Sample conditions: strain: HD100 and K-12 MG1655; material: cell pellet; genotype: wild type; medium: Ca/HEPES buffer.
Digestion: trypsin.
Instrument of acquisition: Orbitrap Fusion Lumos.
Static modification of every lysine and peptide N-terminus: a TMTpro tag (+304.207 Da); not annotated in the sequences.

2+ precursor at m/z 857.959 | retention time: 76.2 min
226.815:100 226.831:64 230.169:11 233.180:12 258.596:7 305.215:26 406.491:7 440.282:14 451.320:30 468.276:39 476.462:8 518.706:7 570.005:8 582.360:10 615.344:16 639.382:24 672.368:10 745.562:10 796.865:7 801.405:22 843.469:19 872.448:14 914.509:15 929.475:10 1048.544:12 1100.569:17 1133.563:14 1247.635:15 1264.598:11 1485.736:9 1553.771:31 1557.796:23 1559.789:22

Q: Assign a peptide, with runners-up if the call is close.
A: YFGEAGFGMK, firm

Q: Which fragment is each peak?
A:
tag ion 305.215
a(1) 440.282
y(1) 451.320
b(1) 468.276
y(2) 582.360
b(2) 615.344
y(3) 639.382
b(3) 672.368
b(4) 801.405
y(5) 843.469
b(5) 872.448
y(6) 914.509
b(6) 929.475
y(8) 1100.569
b(8) 1133.563
y(9) 1247.635
b(9) 1264.598

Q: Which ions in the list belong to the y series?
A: y1, y2, y3, y5, y6, y8 and y9.

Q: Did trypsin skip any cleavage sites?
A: No missed cleavages.

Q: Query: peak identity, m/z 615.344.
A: The signal at m/z 615.344 corresponds to b(2), namely the first 2 residues (YF), charge 1+.